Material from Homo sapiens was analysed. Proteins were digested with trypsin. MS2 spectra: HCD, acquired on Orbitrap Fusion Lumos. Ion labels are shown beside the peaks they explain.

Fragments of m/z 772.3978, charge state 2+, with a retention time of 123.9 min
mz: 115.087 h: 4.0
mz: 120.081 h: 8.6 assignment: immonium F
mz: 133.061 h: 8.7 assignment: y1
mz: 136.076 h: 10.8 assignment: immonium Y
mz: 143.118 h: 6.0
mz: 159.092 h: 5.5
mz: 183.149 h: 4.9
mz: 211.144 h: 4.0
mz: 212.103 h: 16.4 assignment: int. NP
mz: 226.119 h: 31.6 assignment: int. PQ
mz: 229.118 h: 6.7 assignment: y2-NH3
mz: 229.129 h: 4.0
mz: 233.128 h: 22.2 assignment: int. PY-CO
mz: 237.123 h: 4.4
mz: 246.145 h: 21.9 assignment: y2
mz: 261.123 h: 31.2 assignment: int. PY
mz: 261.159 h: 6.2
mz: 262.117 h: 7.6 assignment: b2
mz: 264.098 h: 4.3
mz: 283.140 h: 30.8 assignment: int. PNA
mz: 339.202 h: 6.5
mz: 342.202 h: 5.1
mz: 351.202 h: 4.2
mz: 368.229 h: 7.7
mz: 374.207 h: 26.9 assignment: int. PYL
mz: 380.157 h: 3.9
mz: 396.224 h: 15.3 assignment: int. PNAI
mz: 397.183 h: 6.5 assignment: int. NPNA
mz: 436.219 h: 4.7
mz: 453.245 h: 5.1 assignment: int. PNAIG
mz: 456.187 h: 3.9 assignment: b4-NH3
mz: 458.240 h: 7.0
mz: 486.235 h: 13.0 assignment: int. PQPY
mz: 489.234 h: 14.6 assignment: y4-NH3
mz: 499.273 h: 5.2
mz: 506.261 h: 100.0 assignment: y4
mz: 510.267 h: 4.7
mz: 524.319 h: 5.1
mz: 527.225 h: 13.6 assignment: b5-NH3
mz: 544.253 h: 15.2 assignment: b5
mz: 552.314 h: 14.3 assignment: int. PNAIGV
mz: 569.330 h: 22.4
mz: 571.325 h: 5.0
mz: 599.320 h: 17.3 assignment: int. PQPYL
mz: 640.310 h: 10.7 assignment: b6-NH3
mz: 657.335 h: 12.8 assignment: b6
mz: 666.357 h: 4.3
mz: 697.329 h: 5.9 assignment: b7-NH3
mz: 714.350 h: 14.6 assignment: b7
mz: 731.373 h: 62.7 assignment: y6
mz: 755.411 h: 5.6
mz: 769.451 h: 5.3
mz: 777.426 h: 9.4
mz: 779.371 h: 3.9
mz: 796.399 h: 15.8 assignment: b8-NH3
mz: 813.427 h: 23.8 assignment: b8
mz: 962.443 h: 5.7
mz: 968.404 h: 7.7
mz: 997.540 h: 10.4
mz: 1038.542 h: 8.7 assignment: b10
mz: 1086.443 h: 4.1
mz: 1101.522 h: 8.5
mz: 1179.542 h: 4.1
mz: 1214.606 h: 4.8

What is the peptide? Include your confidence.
{"FNPNAIGVPQPYLN": "98%"}

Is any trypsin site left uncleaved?
No site was missed.

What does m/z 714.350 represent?
The peak at m/z 714.350 is b7: the first 7 residues (FNPNAIG), charge 1+.